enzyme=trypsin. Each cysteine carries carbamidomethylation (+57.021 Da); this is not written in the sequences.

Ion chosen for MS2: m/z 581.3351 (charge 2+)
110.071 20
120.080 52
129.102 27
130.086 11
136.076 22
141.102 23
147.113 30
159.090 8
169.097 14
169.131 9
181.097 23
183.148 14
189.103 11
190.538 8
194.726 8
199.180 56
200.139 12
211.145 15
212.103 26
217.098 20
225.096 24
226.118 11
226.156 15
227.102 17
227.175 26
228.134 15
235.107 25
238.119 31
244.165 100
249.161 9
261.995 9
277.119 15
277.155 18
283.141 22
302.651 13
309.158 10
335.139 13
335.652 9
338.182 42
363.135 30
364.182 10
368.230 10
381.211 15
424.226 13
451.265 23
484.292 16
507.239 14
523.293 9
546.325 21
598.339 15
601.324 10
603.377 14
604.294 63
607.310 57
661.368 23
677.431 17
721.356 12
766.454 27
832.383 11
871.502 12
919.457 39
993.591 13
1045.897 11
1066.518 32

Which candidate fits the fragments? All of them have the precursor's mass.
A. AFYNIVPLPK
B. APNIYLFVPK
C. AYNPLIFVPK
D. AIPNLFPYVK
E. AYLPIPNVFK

The answer is B. Matched b and y ions: 2 for A, 7 for B, 4 for C, 2 for D and 2 for E.

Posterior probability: 99%
Fragment assignments: imm(F) at 120.08, y1-H2O at 129.10, y1-NH3 at 130.09, imm(Y) at 136.08, a2 at 141.10, y1 at 147.11, b2 at 169.10, y2-H2O at 226.16, y2 at 244.17, b3 at 283.14, int(YLF) at 424.23, int(YLFV) at 523.29, y5 at 603.38, y6 at 766.45, y8 at 993.59
Probable second peptide in the scan: LLISHLFPTNPEFSK (3+, m/z 581.65): b2 at 227.18, y3 at 381.21, y5 at 607.31, b6 at 677.43, y6 at 721.36, y8 at 919.46, y9 at 1066.52